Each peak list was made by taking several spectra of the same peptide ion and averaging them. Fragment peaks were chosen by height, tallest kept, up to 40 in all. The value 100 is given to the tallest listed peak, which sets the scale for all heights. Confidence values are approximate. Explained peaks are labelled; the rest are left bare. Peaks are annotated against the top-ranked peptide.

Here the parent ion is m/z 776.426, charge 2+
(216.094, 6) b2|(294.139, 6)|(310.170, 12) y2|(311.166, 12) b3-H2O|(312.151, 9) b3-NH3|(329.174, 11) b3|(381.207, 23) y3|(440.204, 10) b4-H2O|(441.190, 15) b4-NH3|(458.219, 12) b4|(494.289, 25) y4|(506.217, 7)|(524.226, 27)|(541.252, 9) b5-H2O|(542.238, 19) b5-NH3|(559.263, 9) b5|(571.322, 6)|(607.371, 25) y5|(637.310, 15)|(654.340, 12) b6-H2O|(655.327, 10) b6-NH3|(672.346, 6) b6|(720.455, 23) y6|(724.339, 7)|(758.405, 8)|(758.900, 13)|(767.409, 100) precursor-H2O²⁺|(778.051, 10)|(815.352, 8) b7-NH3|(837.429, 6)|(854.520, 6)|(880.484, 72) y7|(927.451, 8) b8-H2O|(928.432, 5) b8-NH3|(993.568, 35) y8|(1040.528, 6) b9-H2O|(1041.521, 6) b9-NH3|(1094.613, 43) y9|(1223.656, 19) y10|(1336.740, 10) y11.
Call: QSIETIC(+57.02)LLLAYK
How sure: 60%
Runners-up: QSLETIC(+57.02)LLLAYK (40%)

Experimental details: Sample source (organism): Zea mays. Fragmentation type: CID.